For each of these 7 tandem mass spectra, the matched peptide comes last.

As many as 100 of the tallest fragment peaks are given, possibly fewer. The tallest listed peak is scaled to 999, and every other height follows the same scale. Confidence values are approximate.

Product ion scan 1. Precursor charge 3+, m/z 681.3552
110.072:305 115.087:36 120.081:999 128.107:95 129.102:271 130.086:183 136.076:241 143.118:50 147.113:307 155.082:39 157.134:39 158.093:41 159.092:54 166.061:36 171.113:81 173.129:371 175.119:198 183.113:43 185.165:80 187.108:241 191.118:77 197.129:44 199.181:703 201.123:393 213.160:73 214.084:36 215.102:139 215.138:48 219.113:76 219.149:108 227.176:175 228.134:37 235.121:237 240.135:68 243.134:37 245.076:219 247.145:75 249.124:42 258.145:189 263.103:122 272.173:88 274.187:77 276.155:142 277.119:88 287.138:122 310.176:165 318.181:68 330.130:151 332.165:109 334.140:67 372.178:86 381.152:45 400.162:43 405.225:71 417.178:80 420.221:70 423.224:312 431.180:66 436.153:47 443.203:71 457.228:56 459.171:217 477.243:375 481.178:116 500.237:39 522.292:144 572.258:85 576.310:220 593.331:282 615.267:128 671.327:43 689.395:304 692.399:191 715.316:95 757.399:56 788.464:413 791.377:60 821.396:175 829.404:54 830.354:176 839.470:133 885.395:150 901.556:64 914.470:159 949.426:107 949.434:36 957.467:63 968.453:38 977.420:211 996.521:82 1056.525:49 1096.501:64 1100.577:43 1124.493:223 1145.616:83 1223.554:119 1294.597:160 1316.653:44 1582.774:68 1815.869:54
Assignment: ILPHHQDTGGFFVAVFEK
How sure: high
Runners-up: none close
Modified residues: none | Calculated mass: 2041.0421 Da | Bond coverage: 11 of 17 | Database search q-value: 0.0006
Matched peaks: 110.072 is Imm-H, 120.081 is Imm-F, 129.102 is y1-H2O, 130.086 is y1-NH3, 147.113 is y1, 199.181 is a2, 227.176 is b2, 258.145 is y2-H2O, 276.155 is y2, 318.181 is internal-FVA, 372.178 is internal-PHH, 381.152 is internal-HQD, 423.224 is y3, 500.237 is internal-PHHQ, 522.292 is y4, 593.331 is y5, 615.267 is internal-PHHQD, 692.399 is y6, 839.470 is y7, 1056.525 is b10, 1100.577 is y10, 1316.653 is y12, 1815.869 is y16

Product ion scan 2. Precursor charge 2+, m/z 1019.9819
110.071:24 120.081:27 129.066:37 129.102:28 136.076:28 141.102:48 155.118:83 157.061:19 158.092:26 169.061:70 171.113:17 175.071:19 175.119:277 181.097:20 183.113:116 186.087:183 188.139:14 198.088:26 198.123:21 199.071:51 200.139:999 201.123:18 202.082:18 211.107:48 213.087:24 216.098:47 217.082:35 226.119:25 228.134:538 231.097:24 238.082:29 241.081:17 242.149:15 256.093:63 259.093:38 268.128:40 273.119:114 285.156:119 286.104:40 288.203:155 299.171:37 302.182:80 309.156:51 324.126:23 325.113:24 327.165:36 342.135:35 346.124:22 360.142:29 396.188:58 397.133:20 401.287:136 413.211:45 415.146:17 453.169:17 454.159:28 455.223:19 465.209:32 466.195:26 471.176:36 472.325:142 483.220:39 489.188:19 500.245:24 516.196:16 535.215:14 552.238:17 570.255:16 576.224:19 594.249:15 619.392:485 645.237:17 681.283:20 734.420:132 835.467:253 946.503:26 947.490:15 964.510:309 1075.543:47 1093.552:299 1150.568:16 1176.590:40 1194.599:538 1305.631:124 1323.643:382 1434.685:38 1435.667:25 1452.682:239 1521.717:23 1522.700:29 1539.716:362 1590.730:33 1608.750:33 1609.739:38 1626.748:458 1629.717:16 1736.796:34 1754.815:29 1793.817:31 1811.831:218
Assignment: NIGQSSEETEETDFALLR
How sure: high
Runners-up: none close
Modified residues: none | Calculated mass: 2037.9491 Da | Bond coverage: 16 of 17 | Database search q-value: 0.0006
Matched peaks: 120.081 is Imm-F, 157.061 is internal-SS-H2O, 158.092 is y1-NH3, 171.113 is internal-IG, 175.071 is internal-SS, 175.119 is y1, 186.087 is internal-GQ, 198.088 is internal-QS-H2O, 199.071 is internal-SE-H2O, 200.139 is a2, 211.107 is b2-NH3, 213.087 is internal-ET-H2O, 216.098 is internal-QS, 217.082 is internal-SE, 228.134 is b2, 231.097 is internal-ET, 241.081 is internal-EE-H2O, 259.093 is internal-EE, 268.128 is b3-NH3, 273.119 is internal-GQS, 285.156 is b3, 288.203 is y2, 299.171 is internal-IGQ, 346.124 is internal-SEE, 360.142 is internal-EET, 396.188 is b4-NH3, 401.287 is y3, 413.211 is b4, 472.325 is y4, 483.220 is b5-NH3, 500.245 is b5, 570.255 is b6-NH3, 619.392 is y5, 734.420 is y6, 835.467 is y7, 946.503 is y8-H2O, 947.490 is y8-NH3, 964.510 is y8, 1075.543 is y9-H2O, 1093.552 is y9, 1176.590 is y10-H2O, 1194.599 is y10, 1305.631 is y11-H2O, 1323.643 is y11, 1434.685 is y12-H2O, 1435.667 is y12-NH3, 1452.682 is y12, 1521.717 is y13-H2O, 1522.700 is y13-NH3, 1539.716 is y13, 1608.750 is y14-H2O, 1626.748 is y14, 1736.796 is y15-H2O, 1754.815 is y15, 1793.817 is y16-H2O, 1811.831 is y16

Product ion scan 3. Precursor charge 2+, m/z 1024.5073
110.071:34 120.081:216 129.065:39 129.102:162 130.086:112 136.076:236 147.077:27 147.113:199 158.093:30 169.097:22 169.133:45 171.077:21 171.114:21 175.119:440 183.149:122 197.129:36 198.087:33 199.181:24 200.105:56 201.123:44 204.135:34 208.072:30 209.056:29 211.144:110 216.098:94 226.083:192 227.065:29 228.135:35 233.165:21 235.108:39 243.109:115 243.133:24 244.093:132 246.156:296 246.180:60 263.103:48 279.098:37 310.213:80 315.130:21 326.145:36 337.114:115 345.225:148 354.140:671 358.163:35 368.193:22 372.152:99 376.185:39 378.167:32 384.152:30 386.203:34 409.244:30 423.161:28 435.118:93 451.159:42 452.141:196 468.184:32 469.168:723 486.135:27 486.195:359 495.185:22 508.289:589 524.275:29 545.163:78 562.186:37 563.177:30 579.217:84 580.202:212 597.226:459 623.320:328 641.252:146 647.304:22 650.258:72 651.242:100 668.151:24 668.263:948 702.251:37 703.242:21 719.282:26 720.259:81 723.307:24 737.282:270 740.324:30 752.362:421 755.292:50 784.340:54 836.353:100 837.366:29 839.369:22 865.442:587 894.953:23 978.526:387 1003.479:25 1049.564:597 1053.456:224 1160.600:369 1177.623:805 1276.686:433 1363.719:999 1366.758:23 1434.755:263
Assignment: QNQDQASVQALLEDYVAR
How sure: high
Runners-up: none close
Modified residues: none | Calculated mass: 2046.9970 Da | Bond coverage: 15 of 17 | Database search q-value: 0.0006
Matched peaks: 136.076 is Imm-Y, 158.093 is y1-NH3, 171.114 is internal-VA, 175.119 is y1, 200.105 is internal-QA, 216.098 is internal-QD-CO, 226.083 is b2-NH3, 228.135 is internal-VQ, 243.109 is b2, 243.133 is internal-LE, 244.093 is internal-QD, 246.156 is y2, 279.098 is internal-DY, 315.130 is internal-DQA, 345.225 is y3, 354.140 is b3-NH3, 358.163 is internal-LED, 372.152 is internal-QDQ, 378.167 is internal-DYV, 386.203 is internal-QASV, 468.184 is b4-H2O, 469.168 is b4-NH3, 486.195 is b4, 508.289 is y4, 597.226 is b5-NH3, 623.320 is y5, 668.263 is b6-NH3, 752.362 is y6, 755.292 is b7-NH3, 865.442 is y7, 978.526 is y8, 1049.564 is y9, 1053.456 is b10-NH3, 1160.600 is y10-NH3, 1177.623 is y10, 1276.686 is y11, 1363.719 is y12, 1434.755 is y13

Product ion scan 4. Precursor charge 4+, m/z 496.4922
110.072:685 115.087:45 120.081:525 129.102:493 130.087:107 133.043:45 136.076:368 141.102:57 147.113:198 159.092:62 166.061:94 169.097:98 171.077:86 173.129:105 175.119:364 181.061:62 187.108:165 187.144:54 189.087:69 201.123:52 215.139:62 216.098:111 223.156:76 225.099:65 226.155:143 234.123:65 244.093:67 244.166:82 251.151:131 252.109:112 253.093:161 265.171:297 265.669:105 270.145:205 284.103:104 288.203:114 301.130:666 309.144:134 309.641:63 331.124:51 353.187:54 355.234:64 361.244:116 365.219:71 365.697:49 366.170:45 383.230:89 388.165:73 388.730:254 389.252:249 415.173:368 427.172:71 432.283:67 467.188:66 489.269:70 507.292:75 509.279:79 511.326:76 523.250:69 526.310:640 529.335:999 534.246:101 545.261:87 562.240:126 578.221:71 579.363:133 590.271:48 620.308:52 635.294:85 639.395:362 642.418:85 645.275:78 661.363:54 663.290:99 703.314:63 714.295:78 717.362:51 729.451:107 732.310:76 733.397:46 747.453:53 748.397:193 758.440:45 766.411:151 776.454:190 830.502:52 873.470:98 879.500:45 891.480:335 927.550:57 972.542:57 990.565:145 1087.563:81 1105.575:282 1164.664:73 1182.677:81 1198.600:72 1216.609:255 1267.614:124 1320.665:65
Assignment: YHNFTSQDVDHLHTLR
How sure: high
Runners-up: none close
Modified residues: none | Calculated mass: 1981.9395 Da | Bond coverage: 12 of 15 | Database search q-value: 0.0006
Matched peaks: 110.072 is Imm-H, 120.081 is Imm-F, 136.076 is Imm-Y, 171.077 is internal-TS-H2O, 175.119 is y1, 187.144 is internal-TL-CO, 189.087 is internal-TS, 215.139 is internal-TL, 216.098 is internal-SQ, 223.156 is internal-HL-CO, 225.099 is internal-DH-CO, 244.093 is internal-QD, 251.151 is internal-HL, 252.109 is internal-HN, 253.093 is internal-DH, 288.203 is y2, 301.130 is b2, 331.124 is internal-SQD, 388.730 is y6^2, 389.252 is y3, 415.173 is b3, 467.188 is internal-DVDH, 509.279 is y4-NH3, 526.310 is y4, 534.246 is a4, 562.240 is b4, 635.294 is a5, 639.395 is y5, 645.275 is b5-H2O, 663.290 is b5, 732.310 is b6-H2O, 758.440 is y6-H2O, 776.454 is y6, 873.470 is y7-H2O, 891.480 is y7, 972.542 is y8-H2O, 1087.563 is y9-H2O, 1105.575 is y9, 1216.609 is y10-NH3, 1320.665 is y11

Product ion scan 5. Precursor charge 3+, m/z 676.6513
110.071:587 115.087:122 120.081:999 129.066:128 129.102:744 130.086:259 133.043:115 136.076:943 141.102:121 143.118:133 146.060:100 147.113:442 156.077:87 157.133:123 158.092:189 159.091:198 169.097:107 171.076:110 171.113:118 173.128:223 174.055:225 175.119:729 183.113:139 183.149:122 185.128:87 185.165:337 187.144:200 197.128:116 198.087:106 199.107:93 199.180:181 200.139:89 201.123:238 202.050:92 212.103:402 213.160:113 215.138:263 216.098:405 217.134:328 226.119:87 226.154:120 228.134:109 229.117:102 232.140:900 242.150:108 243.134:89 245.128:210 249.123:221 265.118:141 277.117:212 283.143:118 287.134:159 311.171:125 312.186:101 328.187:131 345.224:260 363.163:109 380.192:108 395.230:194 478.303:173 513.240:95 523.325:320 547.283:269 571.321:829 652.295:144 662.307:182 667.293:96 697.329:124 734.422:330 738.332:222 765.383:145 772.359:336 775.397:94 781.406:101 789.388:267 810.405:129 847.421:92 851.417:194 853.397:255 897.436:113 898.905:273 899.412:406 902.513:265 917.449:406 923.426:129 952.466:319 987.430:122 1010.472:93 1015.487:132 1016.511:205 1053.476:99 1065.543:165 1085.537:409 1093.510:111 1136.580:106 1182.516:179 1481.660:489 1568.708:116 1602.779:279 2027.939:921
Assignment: FYDRRDAEEALDSLDGR
How sure: high
Runners-up: none close
Modified residues: none | Calculated mass: 2026.9344 Da | Bond coverage: 10 of 16 | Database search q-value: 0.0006
Matched peaks: 120.081 is Imm-F, 136.076 is Imm-Y, 158.092 is y1-NH3, 175.119 is y1, 232.140 is y2, 283.143 is a2, 547.283 is y5, 662.307 is y6, 775.397 is y7, 853.397 is b6, 898.905 is b15^2, 899.412 is b15^2 13C, 1053.476 is b8, 1182.516 is b9, 1481.660 is b12, 1568.708 is b13, 1602.779 is y14, 2027.939 is prec

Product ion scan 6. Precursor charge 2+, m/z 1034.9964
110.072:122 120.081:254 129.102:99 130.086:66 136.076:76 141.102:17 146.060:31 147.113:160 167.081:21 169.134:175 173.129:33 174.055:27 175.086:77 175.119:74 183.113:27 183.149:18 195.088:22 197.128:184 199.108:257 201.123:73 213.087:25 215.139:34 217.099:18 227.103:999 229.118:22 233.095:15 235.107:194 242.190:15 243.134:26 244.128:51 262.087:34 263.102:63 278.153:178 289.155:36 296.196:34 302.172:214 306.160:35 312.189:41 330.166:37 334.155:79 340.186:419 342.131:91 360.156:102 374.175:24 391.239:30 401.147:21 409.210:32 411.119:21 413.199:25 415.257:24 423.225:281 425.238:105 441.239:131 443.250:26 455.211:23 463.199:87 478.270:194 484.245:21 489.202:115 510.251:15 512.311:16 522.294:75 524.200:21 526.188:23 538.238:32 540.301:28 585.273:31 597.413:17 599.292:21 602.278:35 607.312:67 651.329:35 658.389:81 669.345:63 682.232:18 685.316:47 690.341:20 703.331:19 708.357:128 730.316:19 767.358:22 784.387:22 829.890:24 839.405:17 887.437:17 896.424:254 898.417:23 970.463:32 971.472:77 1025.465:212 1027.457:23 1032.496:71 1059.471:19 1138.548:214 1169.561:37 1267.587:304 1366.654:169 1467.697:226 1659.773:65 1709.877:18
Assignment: DFPELTVEIEGMTESIMK
How sure: high
Runners-up: none close
Modified residues: none | Calculated mass: 2067.9744 Da | Bond coverage: 16 of 17 | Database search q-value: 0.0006
Matched peaks: 120.081 is Imm-F, 129.102 is y1-H2O, 130.086 is y1-NH3, 147.113 is y1, 235.107 is a2, 263.102 is b2, 278.153 is y2, 330.166 is internal-TVE, 340.186 is internal-PEL, 360.156 is b3, 391.239 is y3, 443.250 is internal-ELTV, 478.270 is y4, 489.202 is b4, 540.301 is internal-PELTV, 602.278 is b5, 607.312 is y5, 669.345 is internal-PELTVE, 685.316 is b6-H2O, 690.341 is y6-H2O, 703.331 is b6, 708.357 is y6, 784.387 is b7-H2O, 839.405 is y7, 896.424 is y8, 1025.465 is y9, 1138.548 is y10, 1267.587 is y11, 1366.654 is y12, 1467.697 is y13

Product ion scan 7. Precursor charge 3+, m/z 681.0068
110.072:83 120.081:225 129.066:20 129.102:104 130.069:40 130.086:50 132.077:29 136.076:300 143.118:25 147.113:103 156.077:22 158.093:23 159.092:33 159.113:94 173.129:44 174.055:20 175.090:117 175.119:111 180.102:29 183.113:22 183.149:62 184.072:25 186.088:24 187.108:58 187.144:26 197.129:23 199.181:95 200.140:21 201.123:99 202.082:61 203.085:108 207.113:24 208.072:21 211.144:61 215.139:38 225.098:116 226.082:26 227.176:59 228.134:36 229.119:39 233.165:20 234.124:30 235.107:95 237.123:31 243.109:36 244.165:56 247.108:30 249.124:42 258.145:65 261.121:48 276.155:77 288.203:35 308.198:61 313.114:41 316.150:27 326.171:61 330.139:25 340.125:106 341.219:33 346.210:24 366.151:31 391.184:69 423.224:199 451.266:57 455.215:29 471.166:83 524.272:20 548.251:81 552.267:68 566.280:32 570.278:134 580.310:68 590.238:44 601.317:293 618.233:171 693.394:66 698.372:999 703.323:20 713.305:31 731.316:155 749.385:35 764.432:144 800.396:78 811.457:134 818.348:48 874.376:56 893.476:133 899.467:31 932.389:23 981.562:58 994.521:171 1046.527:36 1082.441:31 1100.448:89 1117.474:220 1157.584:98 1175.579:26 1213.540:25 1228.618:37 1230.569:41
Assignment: SHDMFLSNQGLLPPIDEK
How sure: high
Runners-up: none close
Modified residues: none | Calculated mass: 2039.9986 Da | Bond coverage: 15 of 17 | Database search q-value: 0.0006
Matched peaks: 110.072 is Imm-H, 120.081 is Imm-F, 129.102 is y1-H2O, 130.069 is y2-NH3^2, 130.086 is y1-NH3, 147.113 is y1, 158.093 is internal-QG-CO, 173.129 is internal-LS-CO, 183.113 is internal-LS-H2O, 183.149 is internal-LP-CO, 184.072 is internal-SN-H2O, 186.088 is internal-QG, 199.181 is internal-LL-CO, 201.123 is internal-LS, 202.082 is internal-SN, 211.144 is internal-LP, 225.098 is b2, 227.176 is internal-LL, 229.119 is internal-ID, 243.109 is internal-NQ, 258.145 is y2-H2O, 276.155 is y2, 308.198 is internal-LPP, 326.171 is internal-PID, 330.139 is internal-SNQ, 340.125 is b3, 391.184 is y3, 423.224 is internal-PPID, 455.215 is internal-PIDE, 471.166 is b4, 552.267 is internal-PPIDE, 590.238 is a5, 601.317 is y5, 618.233 is b5, 698.372 is y6, 703.323 is a6, 713.305 is b6-H2O, 731.316 is b6, 811.457 is y7, 818.348 is b7, 932.389 is b8, 981.562 is y9, 1100.448 is b10-NH3, 1117.474 is b10, 1213.540 is b11-NH3, 1230.569 is b11

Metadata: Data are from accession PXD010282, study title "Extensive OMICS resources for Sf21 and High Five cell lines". The study covers Spodoptera frugiperda and Trichoplusia ni. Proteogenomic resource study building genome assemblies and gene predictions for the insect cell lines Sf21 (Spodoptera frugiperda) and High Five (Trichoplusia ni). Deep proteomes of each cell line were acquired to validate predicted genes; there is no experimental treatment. The proteins had been digested by trypsin. The peak lists were processed by MaxQuant, which moves fragments of known charge to their 1+ m/z.